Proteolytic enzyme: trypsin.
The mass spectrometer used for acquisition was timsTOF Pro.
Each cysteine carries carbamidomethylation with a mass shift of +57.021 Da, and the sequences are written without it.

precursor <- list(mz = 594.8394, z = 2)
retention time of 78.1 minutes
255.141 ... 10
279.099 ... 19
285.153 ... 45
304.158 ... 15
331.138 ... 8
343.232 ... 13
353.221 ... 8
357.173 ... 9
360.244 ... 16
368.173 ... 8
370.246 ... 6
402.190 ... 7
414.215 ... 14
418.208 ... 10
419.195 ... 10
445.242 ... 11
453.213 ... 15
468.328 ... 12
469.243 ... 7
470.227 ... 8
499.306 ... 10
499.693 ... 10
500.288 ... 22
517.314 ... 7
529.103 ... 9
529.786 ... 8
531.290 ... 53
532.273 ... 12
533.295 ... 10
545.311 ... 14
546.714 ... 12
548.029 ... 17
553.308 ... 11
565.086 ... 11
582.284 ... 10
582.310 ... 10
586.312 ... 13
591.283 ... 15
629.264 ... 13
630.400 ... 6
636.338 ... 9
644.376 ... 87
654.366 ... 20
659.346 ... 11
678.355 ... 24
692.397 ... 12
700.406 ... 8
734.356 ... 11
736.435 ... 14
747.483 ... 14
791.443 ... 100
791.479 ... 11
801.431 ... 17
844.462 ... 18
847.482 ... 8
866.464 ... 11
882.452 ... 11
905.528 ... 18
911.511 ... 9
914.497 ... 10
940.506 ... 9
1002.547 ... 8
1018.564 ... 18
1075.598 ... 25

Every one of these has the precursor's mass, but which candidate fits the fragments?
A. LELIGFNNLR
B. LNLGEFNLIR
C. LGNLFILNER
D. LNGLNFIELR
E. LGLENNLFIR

LGNLFILNER, candidate C. The b and y ions that match come to 1 for A, 2 for B, 9 for C, 4 for D and 2 for E.

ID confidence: 0.99
Interpreted peaks: y6 at 791.443, y5 at 644.376, y4 at 531.290, b3 at 285.153, y9 at 1075.598, y8 at 1018.564, y2 at 304.158, b5 at 545.311, y3 at 418.208, y9-NH3^2 at 529.786, a5 at 517.314